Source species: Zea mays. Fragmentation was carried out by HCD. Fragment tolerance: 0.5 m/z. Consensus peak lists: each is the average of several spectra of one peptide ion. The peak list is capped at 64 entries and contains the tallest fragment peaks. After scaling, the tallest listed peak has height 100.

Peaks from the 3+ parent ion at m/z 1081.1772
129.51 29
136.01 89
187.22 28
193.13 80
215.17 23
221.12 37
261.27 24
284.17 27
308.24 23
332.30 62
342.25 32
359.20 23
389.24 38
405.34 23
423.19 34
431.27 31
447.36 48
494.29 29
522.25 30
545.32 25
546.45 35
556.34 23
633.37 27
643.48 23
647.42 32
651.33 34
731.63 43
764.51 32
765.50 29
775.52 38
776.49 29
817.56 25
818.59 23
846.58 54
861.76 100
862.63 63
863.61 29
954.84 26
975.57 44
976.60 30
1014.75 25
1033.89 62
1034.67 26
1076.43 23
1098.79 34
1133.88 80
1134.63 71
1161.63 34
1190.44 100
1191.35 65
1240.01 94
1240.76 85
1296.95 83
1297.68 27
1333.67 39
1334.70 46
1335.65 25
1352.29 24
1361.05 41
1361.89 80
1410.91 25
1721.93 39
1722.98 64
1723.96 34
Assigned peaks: 332.30 y3+; 447.36 y4+; 546.45 y5+; 647.42 y6+; 775.52 y8+; 846.58 y9+; 975.57 y10+; 1161.63 y12+; 1333.67 y14+; 731.63 y15++; 1721.93 y17+; 861.76 y17++; 954.84 y18++; 1033.89 y20++; 1133.88 y22++; 1190.44 y23++; 1240.01 y24++; 1361.05 y26++; 221.12 b2+; 308.24 b3+; 423.19 b4+; 522.25 b5+; 651.33 b6+; 764.51 b7+; 1334.70 b13+; 1076.43 b20++; 405.34 b4-H2O+; 633.37 b6-H2O+; 193.13 a2+; 494.29 a5+; 136.01 Imm-Y; 1335.65 b13+ 13C
Call: GYSDVEIVIAETGWPYKGDADEAGATVDNAK
Confidence: almost certain, 99%
Competing matches: none in contention
Elemental formula: C142H213N35O52
Explained intensity: 56%
Backbone bonds with an ion: 22 of 30